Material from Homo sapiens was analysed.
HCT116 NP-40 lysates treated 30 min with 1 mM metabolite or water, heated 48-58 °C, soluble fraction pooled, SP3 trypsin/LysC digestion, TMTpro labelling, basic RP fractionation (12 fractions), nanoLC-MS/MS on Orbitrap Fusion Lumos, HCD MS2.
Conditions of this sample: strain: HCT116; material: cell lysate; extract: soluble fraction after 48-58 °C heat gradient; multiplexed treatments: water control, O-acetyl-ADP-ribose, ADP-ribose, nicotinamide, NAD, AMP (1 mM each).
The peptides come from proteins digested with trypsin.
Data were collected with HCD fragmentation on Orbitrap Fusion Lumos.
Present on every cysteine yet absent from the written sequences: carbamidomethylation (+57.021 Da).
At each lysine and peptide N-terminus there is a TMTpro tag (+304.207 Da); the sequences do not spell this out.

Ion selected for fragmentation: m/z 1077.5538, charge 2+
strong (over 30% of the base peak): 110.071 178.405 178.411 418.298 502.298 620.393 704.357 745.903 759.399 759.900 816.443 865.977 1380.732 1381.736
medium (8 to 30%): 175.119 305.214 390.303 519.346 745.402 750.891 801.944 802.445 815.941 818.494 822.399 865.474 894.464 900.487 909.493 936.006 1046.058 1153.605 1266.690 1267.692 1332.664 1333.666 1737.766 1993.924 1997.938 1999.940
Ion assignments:
418.298,b1 +L
519.346,b2 +T
620.393,b3 +T
818.494,b5 +PT
1153.605,b8 +YGD
1266.690,b9 +L
1380.732,b10 +N
759.399,b11++ +H
815.941,b12++ +L
865.474,b13++ +V
750.891,b11-NH3++
390.303,a1
110.071,imm. H
305.214,whole tag
759.900,b11++ 13C
1267.692,b9 13C
1381.736,b10 13C
Candidates:
1. LTTPTYGDLNHLVSATM(+15.99), near certain
Calculated mass: 2153.0999 Da | Mass error: -3.2 ppm | Explained intensity: 48% | Backbone bonds with an ion: 10 of 16 | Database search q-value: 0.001 | Stretches of unproven order: P4-T5, Y6-D8, S14-M17